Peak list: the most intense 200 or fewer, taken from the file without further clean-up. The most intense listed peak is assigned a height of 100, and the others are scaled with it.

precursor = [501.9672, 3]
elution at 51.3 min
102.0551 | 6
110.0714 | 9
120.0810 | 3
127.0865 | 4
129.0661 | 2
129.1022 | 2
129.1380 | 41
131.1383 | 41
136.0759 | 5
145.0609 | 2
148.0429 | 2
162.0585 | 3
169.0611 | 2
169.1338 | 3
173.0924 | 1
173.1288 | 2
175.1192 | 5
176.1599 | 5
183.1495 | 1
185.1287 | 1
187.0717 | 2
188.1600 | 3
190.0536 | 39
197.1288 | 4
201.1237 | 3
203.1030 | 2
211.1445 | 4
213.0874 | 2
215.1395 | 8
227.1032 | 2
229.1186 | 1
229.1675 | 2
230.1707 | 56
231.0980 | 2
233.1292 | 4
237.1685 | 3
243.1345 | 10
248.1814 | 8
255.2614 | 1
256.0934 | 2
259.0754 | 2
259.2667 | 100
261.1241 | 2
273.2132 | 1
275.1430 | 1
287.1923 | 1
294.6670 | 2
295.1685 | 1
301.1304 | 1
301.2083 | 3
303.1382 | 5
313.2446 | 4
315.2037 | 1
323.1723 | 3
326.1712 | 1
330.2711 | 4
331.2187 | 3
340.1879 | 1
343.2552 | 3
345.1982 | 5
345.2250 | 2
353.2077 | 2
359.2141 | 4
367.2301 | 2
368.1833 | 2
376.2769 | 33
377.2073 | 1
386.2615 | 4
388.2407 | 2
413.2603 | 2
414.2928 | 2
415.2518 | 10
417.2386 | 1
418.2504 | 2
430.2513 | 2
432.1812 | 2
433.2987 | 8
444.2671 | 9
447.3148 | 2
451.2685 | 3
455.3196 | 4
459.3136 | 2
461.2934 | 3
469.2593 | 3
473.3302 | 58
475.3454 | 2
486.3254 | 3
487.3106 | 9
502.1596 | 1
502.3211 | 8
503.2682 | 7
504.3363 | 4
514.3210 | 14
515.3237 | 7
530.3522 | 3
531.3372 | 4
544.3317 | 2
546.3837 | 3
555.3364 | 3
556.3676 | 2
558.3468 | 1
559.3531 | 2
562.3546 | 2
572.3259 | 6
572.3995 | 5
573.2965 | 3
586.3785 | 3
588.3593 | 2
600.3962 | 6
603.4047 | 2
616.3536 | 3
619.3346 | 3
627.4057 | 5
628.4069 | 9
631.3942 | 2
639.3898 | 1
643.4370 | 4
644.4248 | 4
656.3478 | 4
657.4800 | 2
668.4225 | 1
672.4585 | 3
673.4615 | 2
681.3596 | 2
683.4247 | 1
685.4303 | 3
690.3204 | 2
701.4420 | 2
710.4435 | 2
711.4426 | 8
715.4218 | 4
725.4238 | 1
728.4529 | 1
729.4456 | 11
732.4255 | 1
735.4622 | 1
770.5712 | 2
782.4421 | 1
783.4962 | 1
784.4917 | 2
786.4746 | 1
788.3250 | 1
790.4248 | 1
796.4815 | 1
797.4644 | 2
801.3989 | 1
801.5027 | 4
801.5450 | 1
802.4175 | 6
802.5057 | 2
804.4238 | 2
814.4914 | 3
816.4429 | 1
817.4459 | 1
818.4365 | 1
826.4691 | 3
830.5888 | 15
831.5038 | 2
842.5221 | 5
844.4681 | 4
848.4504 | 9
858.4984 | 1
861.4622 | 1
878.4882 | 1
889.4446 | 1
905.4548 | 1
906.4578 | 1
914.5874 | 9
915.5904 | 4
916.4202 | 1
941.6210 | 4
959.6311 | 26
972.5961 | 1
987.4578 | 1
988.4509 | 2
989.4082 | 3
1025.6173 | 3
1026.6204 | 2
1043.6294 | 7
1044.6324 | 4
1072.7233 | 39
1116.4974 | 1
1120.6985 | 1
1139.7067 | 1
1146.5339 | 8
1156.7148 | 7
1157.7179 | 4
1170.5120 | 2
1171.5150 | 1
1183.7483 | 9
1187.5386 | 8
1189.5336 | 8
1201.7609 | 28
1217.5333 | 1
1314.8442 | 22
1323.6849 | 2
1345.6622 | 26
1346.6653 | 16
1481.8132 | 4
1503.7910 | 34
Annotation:
y1 376.28
y2 473.33
y2 2+ 237.17
y3 830.59
y4 959.63
y5 1072.72
y6 1201.76
y7 1314.84
b1 190.05
b2 303.14
b3 432.18
y2-H2O 455.32
y4-H2O 941.62
y6-H2O 1183.75
b3-CH4SO 368.18
a1 162.06
a2 275.14
int. IEK[+229.1629] 600.40
imm(E) 102.06
intact tag 230.17
tag reporter 129.14
tag reporter 131.14
Likeliest peptide: [+42.0106]-M[+15.9949]IEIEK[+229.1629]PK[+229.1629], 0.99
Calculated monoisotopic mass: 1502.8784 Da | Share of listed intensity explained: 38% | Backbone bonds with an ion: 7 of 7 | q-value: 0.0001 | Protein match: DNA-directed RNA polymerase subunit alpha (rpoA, P20429) | Location: 1-8
Probably co-isolated: [+229.1629]-LVGGAGEETIVAR [z=3] - y1 175.12, y3 345.23, b4 556.37, b5 627.41, y7 817.45

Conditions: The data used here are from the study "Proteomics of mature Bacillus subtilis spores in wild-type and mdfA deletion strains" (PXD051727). The material is from Bacillus subtilis PY79. Conditions of this sample: strain: PY79; material: mature spores; extract: high pH reversed-phase peptide fraction; fraction: 3. Proteolysis was carried out with trypsin. Recorded on Orbitrap Fusion.